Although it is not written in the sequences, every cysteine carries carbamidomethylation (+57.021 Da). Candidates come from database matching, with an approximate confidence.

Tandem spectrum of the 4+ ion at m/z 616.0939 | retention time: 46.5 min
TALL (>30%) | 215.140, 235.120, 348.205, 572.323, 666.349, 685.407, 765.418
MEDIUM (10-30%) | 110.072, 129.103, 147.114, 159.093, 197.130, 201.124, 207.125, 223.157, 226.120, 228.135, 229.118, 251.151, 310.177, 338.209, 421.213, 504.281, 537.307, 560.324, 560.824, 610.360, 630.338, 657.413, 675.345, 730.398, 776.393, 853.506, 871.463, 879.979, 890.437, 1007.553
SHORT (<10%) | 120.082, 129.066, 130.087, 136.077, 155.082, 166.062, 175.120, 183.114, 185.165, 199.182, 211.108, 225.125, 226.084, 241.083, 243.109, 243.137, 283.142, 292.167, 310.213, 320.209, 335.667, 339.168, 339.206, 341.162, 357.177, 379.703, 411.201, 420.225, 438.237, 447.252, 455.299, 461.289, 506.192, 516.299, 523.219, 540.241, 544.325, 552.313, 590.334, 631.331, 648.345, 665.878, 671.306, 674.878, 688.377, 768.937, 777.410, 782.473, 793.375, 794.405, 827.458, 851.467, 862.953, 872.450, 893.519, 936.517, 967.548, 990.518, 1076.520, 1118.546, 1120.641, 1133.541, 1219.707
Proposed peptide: EIIPHIPANQEVLNKVEVQYK (very high, 99%)
Modified residues: none | Elemental formula: C112H181N29O33 | Precursor error: +3.6 ppm | Intensity explained: 71% | Cleavages seen: 14 of 20 | Source protein: Adenylosuccinate synthetase isozyme 2 (ADSS2, P30520) | Location: 383-403 | Organism: Homo sapiens | Order not fixed by the main ion series: E1-I2, I3-H5, P7-Q10
Matched peaks:
110.072 immonium H
129.103 y1-H2O
130.087 y1-NH3
136.077 immonium Y
147.114 y1
201.124 internal EV-CO
207.125 internal PH-CO
211.108 y3-NH3++
215.140 a2
223.157 internal HI-CO
225.125 b2-H2O
228.135 internal LN
229.118 internal EV
235.120 internal PH
243.109 internal NQ
243.137 b2
251.151 internal HI
283.142 internal PAN
292.167 y2-H2O
310.177 y2
338.209 b3-H2O
339.168 internal QEV-H2O
348.205 internal IPH
357.177 internal QEV
411.201 internal PANQ
420.225 y3-H2O
421.213 y3-NH3
438.237 y3
455.299 internal VLNK
461.289 internal IIPH
504.281 y8++
516.299 internal PHIPA
537.307 y4
540.241 internal PANQE
552.313 y9-NH3++
560.824 y9++
572.323 b5-H2O
590.334 b5
610.360 y10++
630.338 internal PHIPAN
648.345 y5-H2O
665.878 y11-H2O++
666.349 y5
674.878 y11++
685.407 b6-H2O
730.398 y12-NH3++
765.418 y6
853.506 b8-H2O
871.463 y15-NH3++
879.979 y15++
893.519 y7
936.517 y16++
967.548 b9-H2O
990.518 y8-NH3
1007.553 y8
1120.641 y9
1219.707 y10
Likely co-fragmented peptide: PGWNTDISNAR, 2+, precursor 615.80. Ions: b2 155.082, y1 175.120, b3 341.162, y6 675.345, y7 776.393, y8 890.437, y9 1076.520, y10 1133.541

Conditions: Sampled organism(s): Homo sapiens. The experiment used HCD for fragmentation.